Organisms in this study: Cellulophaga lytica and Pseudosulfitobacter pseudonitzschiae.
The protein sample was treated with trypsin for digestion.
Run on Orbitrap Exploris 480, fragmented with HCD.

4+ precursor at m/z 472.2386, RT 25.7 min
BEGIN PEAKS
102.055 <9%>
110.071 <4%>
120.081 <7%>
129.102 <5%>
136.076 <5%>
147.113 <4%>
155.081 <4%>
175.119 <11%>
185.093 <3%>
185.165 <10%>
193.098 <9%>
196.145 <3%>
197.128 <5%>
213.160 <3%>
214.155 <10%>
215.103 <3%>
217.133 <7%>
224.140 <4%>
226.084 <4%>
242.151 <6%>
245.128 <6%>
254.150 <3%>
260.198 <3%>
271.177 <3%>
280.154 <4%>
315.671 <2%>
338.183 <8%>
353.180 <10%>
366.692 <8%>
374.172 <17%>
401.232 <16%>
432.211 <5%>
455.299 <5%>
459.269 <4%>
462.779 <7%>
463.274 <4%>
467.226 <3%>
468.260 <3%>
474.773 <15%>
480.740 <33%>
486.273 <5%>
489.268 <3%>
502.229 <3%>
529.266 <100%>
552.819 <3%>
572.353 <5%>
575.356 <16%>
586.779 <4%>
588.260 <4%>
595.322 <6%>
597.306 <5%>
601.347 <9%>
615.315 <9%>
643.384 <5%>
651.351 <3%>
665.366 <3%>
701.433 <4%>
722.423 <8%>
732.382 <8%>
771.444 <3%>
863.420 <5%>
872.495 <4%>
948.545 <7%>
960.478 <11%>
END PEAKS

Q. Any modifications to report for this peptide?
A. The answer is no.

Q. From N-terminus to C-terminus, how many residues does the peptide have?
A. 15 residues long.

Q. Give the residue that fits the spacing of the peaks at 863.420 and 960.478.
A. Taking the difference yields 97.058, in agreement with proline (P), residue mass 97.053.

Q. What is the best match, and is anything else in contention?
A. QIPFEVDPPMHKEYR
Est. probability: 99%

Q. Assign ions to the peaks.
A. 102.055 is immonium E, 110.071 is immonium H, 120.081 is immonium F, 136.076 is immonium Y, 175.119 is y1, 214.155 is a2, 215.103 is internal VD, 217.133 is internal PF-CO, 224.140 is b2-H2O, 242.151 is b2, 245.128 is internal PF, 338.183 is y2, 353.180 is y8^3, 366.692 is y5^2, 374.172 is internal PFE, 432.211 is y6^2, 467.226 is y3, 468.260 is b4-H2O, 480.740 is y7^2, 486.273 is b4, 529.266 is y8^2, 586.779 is y9^2, 595.322 is y4, 597.306 is b5-H2O, 615.315 is b5, 732.382 is y5, 863.420 is y6, 960.478 is y7

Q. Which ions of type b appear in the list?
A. b2, b4 and b5.